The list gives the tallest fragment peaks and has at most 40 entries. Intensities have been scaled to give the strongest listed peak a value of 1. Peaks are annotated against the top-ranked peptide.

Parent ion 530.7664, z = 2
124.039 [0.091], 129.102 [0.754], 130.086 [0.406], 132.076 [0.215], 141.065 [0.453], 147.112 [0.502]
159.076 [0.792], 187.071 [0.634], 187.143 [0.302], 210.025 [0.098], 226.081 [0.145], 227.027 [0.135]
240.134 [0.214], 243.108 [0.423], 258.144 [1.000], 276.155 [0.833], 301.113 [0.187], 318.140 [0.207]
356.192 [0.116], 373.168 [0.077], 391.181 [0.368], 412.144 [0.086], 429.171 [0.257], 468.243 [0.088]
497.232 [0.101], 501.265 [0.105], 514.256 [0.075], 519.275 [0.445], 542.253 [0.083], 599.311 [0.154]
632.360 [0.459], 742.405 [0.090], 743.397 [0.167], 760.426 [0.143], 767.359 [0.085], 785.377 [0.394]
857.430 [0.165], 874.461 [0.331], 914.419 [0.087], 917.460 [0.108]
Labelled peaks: 147.112 -> y1, 276.155 -> y2, 391.181 -> y3, 519.275 -> y4, 632.360 -> y5, 874.461 -> y7, 187.071 -> b2, 301.113 -> b3, 429.171 -> b4, 542.253 -> b5, 785.377 -> b7, 914.419 -> b8, 129.102 -> y1-H2O, 130.086 -> y1-NH3, 258.144 -> y2-H2O, 373.168 -> y3-H2O, 501.265 -> y4-H2O, 742.405 -> y6-H2O, 743.397 -> y6-NH3, 857.430 -> y7-NH3, 412.144 -> b4-NH3, 767.359 -> b7-H2O, 159.076 -> a2, 243.108 -> NQ internal, 356.192 -> NQI internal
Rank 1: GENQIKDEK
Match probability: 0.99
Formula: C43H73N13O18; Theoretical neutral mass: 1059.5197 Da; Share of listed intensity explained: 78%; Protein: Isoform 4 of Caldesmon (CALD1, Q05682-4); Protein positions: 204-212; Observed mass: 1059.518 Da; Residues whose order the peaks leave open: G1-E2

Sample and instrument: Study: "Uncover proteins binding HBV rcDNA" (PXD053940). Material from Homo sapiens was analysed. Biotinylated HBV rcDNA on streptavidin magnetic beads incubated 5 min with HepG2-NTCP-K7 extract; washed, proteins eluted in 8 M urea, digested; LC-MS/MS on Orbitrap Exploris 480. Experimental condition: strain: HepG2-NTCP-K7; material: cell extract; time: 5 min; extract: streptavidin bead pull-down, urea elution. Cleaved with trypsin. Instrument: Orbitrap Exploris 480, HCD.